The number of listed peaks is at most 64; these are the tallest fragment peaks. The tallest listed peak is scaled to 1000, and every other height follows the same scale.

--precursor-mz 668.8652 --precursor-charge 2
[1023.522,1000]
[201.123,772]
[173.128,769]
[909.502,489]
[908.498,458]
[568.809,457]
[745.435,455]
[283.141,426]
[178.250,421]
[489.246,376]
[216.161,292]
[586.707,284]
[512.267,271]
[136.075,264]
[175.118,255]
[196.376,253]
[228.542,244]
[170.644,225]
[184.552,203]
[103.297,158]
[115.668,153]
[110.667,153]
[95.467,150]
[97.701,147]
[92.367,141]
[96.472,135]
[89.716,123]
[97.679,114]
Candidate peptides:
1) SIIDYTQVNKR [firm]
Modifications: none
Calculated monoisotopic mass: 1335.7147 Da
Error: +0.9 ppm
Share of listed intensity explained: 56%
Backbone bonds with an ion: 5 of 10
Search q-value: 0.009
Residues the ladder does not order: S1-I2, T6-K10
Peaks accounted for: imm. Y (136.075); a2 (173.128); y1 (175.118); b2 (201.123); y8²⁺ (512.267); y9²⁺ (568.809); y6 (745.435); y7 (908.498); y7 iso1 (909.502); y8 (1023.522)

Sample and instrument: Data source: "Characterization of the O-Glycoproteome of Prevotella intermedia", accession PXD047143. The sample material stems from Prevotella intermedia ATCC 25611 = DSM 20706. Recorded for this sample: strain: ATCC 25611. Protease used: trypsin. Spectra were acquired on Orbitrap Fusion Lumos.